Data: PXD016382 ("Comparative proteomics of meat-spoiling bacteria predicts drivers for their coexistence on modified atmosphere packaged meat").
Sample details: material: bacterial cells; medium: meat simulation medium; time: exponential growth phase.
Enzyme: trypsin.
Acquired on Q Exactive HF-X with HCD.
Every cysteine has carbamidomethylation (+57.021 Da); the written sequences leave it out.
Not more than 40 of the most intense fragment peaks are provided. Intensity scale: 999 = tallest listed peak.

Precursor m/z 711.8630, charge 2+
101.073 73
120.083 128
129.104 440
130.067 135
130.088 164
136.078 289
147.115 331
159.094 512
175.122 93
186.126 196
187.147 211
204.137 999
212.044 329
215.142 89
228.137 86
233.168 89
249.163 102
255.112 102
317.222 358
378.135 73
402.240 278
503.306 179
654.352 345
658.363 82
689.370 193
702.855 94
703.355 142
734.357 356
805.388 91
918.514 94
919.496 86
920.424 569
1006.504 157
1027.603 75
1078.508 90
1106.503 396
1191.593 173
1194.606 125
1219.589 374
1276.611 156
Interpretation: DRIYADGEWLGK (high)
Mods: none
Elemental formula: C64H95N17O20
Cleavages seen: 6 of 11
From protein: GTPase Der (der, A0AAW9K6Y2)
Position in protein: 40-51
Observed mass: 1421.711 Da
Fragment annotation:
101.073 73 n/a
120.083 128 n/a
129.104 440 y1-H2O
130.067 135 n/a
130.088 164 y1-NH3
136.078 289 immonium Y
147.115 331 y1
159.094 512 immonium W
175.122 93 n/a
186.126 196 y2-H2O
187.147 211 n/a
204.137 999 y2
212.044 329 n/a
215.142 89 n/a
228.137 86 n/a
233.168 89 n/a
249.163 102 n/a
255.112 102 b2-NH3
317.222 358 y3
378.135 73 n/a
402.240 278 n/a
503.306 179 y4
654.352 345 y11²⁺
658.363 82 n/a
689.370 193 y6
702.855 94 precursor-H2O²⁺
703.355 142 precursor-NH3²⁺
734.357 356 b6
805.388 91 n/a
918.514 94 n/a
919.496 86 n/a
920.424 569 b8
1006.504 157 n/a
1027.603 75 n/a
1078.508 90 a9
1106.503 396 b9
1191.593 173 a10
1194.606 125 n/a
1219.589 374 b10
1276.611 156 b11